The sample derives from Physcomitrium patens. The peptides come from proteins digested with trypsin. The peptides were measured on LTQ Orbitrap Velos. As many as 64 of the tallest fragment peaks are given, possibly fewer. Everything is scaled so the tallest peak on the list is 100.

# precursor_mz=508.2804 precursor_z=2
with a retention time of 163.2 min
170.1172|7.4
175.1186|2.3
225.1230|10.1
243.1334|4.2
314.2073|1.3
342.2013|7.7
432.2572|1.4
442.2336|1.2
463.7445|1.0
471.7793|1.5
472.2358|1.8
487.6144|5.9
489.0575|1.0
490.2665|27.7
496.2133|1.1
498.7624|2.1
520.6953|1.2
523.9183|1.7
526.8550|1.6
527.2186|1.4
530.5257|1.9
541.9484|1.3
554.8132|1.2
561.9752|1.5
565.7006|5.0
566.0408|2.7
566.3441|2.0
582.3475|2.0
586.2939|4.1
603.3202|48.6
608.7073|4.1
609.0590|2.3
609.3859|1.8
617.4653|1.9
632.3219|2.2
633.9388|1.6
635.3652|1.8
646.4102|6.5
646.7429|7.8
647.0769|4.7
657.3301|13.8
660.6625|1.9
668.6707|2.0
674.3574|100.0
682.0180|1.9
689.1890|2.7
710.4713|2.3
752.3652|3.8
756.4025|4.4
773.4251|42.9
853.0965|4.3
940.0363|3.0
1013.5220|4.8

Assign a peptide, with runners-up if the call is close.
(+42.01)-SIVANGGSLR
Estimated confidence: high

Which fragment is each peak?
175.1186 y1, 225.1230 b2-H2O, 243.1334 b2, 314.2073 a3, 342.2013 b3, 432.2572 y4, 586.2939 y6-NH3, 603.3202 y6, 657.3301 y7-NH3, 674.3574 y7, 756.4025 y8-NH3, 773.4251 y8

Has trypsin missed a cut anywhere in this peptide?
None.